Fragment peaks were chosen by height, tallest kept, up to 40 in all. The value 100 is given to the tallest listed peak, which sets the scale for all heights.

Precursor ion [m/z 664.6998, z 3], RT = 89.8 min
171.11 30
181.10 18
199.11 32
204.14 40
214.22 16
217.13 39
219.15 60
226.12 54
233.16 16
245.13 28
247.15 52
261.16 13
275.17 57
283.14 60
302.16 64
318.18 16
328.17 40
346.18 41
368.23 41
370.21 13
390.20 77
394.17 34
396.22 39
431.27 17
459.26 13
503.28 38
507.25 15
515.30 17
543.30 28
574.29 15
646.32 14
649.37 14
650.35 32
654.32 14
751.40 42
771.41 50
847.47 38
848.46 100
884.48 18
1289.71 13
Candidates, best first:
#1 FVIEPQGLFLPTFLN[Deamidated]AGK	99%
Modified residues: deamidation on N15 | Chemical formula: C97H146N20O25 | Precursor mass error: +0.4 ppm | Intensity explained: 74% | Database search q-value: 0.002 | Source protein: 12S seed storage protein CRB (CRB, P15456) | Residues: 71-88 | Organism: Arabidopsis thaliana | Order not shown by the fragments: F1-V2, I3-G7, F9-L10, G17-K18
Peak annotations: 204.14: y2, 275.17: y3, 390.20: y4, 503.28: y5, 650.35: y6, 751.40: y7, 848.46: y8, 247.15: b2, 771.41: b7, 884.48: b8, 219.15: a2, 171.11: int. GL, 181.10: int. PT-H2O, 199.11: int. PT, 226.12: int. PQ, 233.16: int. LF-CO, 261.16: int. LF, 283.14: int. PQG, 318.18: int. GLF, 328.17: int. PTF-H2O, 346.18: int. PTF, 396.22: int. PQGL, 431.27: int. GLFL, 459.26: int. FLPT, 543.30: int. PQGLF, 574.29: int. PTFLN[Deamidated]

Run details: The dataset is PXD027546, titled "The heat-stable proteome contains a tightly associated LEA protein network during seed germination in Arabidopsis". This sample is of Arabidopsis thaliana origin. Conditions of this sample: strain: Col-0; genotype: wild type; extract: heat-stable protein fraction. Digest: trypsin. Mass spectrometer: Q Exactive HF. Fragmentation method: HCD.